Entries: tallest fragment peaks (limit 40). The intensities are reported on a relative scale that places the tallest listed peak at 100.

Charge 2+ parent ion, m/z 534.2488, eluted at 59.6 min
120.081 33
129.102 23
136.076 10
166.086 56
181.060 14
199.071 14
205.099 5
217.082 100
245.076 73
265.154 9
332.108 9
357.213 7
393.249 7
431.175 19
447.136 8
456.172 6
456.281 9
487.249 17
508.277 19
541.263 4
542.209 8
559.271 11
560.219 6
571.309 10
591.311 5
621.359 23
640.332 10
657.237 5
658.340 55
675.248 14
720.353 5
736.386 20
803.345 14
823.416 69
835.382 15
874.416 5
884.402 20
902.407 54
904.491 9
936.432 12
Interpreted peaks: 217.082 = a2, 245.076 = b2, 823.416 = y7, 166.086 = y1, 902.407 = b8, 120.081 = imm. F, 621.359 = y5, 884.402 = b8-H2O, 736.386 = y6, 508.277 = y4, 431.175 = int(SDLD), 675.248 = b6, 803.345 = b7, 456.281 = int(LDKV), 332.108 = b3, 265.154 = y2, 447.136 = b4, 542.209 = b5-H2O, 357.213 = int(LDK), 393.249 = y3, 560.219 = b5, 874.416 = a8, 657.237 = b6-H2O
Putative peptide: DESDLDKVF
Conf.: very strong
PTMs: none
Theoretical neutral mass: 1066.4819 Da
Intensity explained: 72%
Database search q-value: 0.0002
Order not fixed by the main ion series: D1-E2

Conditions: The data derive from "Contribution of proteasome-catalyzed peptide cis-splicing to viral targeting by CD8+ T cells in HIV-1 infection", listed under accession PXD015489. The analysed material came from Homo sapiens. Conditions of this sample: strain: C8166; material: T cell line cells; treatment: HIV-1 IIIB infection; extract: HLA class I-bound peptides (W6/32 immunoprecipitation). Enzyme: none (no digestion step). Mass spectrometer: Orbitrap Fusion Lumos.